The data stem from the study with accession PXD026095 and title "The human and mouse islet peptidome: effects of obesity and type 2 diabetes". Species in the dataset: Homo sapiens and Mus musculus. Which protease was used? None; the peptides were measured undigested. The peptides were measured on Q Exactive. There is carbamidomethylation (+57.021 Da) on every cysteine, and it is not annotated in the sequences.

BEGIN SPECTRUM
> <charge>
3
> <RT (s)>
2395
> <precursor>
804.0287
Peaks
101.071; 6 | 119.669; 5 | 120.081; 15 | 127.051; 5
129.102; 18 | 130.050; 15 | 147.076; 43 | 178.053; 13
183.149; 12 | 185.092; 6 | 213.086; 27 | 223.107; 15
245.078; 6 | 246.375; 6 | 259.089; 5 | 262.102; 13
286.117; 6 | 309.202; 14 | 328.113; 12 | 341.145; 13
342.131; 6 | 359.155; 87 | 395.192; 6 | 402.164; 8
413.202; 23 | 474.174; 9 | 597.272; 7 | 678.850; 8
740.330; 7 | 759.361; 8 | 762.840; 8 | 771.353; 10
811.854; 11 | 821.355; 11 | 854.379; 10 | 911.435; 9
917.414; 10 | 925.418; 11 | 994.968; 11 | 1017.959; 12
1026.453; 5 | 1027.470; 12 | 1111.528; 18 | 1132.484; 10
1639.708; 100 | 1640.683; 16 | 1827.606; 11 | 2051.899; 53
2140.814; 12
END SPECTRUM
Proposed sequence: DTEEKSRSFSASQADPLSDPDQ - 90%
Calculated monoisotopic mass: 2409.0568 Da | Mass error: +3.1 ppm | From protein: Pro-glucagon (GCG, P01275) | Position in protein: 25-46 | Taxon: Homo sapiens
Interpreted peaks:
| m/z | ion |
|---|---|
| 147.076 | y1 |
| 262.102 | y2 |
| 359.155 | y3 |
| 474.174 | y4 |
| 771.353 | y7 |
| 762.840 | b14++ |
| 1639.708 | b15 |
| 925.418 | b17++ |
| 2051.899 | b19 |
| 1026.453 | b19++ |
| 1132.484 | b21++ |
| 130.050 | y1-NH3 |
| 245.078 | y2-NH3 |
| 341.145 | y3-H2O |
| 342.131 | y3-NH3 |
| 328.113 | b3-H2O |
| 811.854 | b15-NH3++ |
| 1017.959 | b19-NH3++ |
| 185.092 | int(DP-CO) |
| 213.086 | int(DP) |
| 259.089 | int(EE) |
| 413.202 | int(DPLS) |
| 101.071 | immonium Q |
| 120.081 | immonium F |